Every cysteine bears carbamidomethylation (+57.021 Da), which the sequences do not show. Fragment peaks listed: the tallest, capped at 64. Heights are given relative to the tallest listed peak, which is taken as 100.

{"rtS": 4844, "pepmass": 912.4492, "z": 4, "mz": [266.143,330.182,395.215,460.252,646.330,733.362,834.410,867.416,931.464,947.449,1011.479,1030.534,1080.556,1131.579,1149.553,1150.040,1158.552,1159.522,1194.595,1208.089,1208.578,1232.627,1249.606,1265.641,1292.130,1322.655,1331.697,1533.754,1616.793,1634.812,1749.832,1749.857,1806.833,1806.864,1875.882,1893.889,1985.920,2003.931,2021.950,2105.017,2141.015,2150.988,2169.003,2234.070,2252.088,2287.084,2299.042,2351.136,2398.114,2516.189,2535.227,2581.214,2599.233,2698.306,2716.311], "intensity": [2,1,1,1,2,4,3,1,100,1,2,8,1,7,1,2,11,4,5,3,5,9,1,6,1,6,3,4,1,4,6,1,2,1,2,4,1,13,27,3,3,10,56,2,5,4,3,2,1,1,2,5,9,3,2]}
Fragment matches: 460.252 y4; 646.330 y5 +W; 733.362 y6 +S; 834.410 y7 +T; 931.464 y8 +P; 1030.534 y9 +V; 1131.579 y10 +T; 1232.627 y11 +T; 1331.697 y12 +V; 395.215 b3 +HTR; 1080.556 b10; 1194.595 b11 +N; 1265.641 b12 +A; 1322.655 b13 +G; 1533.754 b15 +PN; 1634.812 b16 +T; 1749.832 b17 +N[Deamidated]; 1806.864 b18 +G; 1893.889 b19 +S; 947.449 b19^2; 2021.950 b20 +Q; 1011.479 b20^2; 2169.003 b21 +F; 1158.552 b22^2 +F; 1208.089 b23^2 +V; 2516.189 b24 +T; 2716.311 b26 +TV; 266.143 b5-H2O^2; 1616.793 b16-H2O; 1875.882 b19-H2O; 2003.931 b20-H2O; 2105.017 b21-CH4SO; 2150.988 b21-H2O; 2252.088 b22-CH4SO; 2299.042 b22-NH3; 1150.040 b22-NH3^2; 2398.114 b23-NH3; 1249.606 b24-H2O^2; 2599.233 b25-H2O; 2698.306 b26-H2O; 2141.015 a21
Match: HTRPGLLSM[Oxidation]ANAGPNTN[Deamidated]GSQFFVTTVPTSWLDGR (confidence 80%) / HTRP[Oxidation]GLLSMANAGPNTN[Deamidated]GSQFFVTTVPTSWLDGR (confidence 15%)
Organism: Sordaria macrospora

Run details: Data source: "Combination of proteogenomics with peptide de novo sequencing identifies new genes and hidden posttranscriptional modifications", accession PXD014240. Source organism: Sordaria macrospora. Protease: trypsin.